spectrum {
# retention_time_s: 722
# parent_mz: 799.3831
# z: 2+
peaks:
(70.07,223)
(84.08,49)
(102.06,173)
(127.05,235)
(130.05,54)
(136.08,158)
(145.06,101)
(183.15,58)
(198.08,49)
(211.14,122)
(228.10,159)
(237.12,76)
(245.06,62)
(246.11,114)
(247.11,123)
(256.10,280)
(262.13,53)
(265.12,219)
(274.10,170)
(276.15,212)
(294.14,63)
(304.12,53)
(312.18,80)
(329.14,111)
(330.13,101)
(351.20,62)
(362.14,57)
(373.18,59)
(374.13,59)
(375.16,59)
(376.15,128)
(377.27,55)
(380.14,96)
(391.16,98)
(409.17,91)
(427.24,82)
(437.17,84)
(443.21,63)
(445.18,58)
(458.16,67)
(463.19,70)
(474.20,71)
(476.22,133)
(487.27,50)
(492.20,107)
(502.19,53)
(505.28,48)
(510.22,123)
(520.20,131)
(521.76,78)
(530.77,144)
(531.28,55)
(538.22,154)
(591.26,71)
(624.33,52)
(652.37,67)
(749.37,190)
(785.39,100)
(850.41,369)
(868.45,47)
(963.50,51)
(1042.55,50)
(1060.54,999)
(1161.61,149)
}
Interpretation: GSEYTPLTGTSIDEK
Est. probability: 0.99
Mods: none | Formula: C68H108N16O28 | Calculated monoisotopic mass: 1596.7519 Da | Precursor mass error: -0.2 ppm | Matched intensity: 65% | Bonds covered: 8 of 14 | Organism: Apis mellifera | Observed mass: 1596.752 Da | Residues the ladder does not order: G1-S2, G9-D13, E14-K15
Labelled peaks: 70.07 (imm P), 84.08 (imm K-NH3), 102.06 (imm E), 127.05 (b2-H2O), 136.08 (imm Y), 145.06 (b2), 183.15 (PL-CO internal), 211.14 (PL internal), 237.12 (YT-CO internal), 246.11 (a3), 256.10 (b3-H2O), 265.12 (YT internal), 274.10 (b3), 276.15 (y2), 362.14 (SEY-H2O internal), 373.18 (y3-H2O), 380.14 (SEY internal), 409.17 (a4), 437.17 (b4), 510.22 (a5), 520.20 (b5-H2O), 530.77 (y10++), 538.22 (b5), 749.37 (y7), 850.41 (y8), 963.50 (y9), 1042.55 (y10-H2O), 1060.54 (y10), 1161.61 (y11)

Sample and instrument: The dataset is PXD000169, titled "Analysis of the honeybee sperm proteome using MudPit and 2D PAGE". The sample was taken from Apis mellifera. The sample: material: sperm; time: adult male, 2-3 weeks after emergence; method: MudPIT, strong cation exchange then C18, Agilent QTOF. Peptides were produced with trypsin as the protease.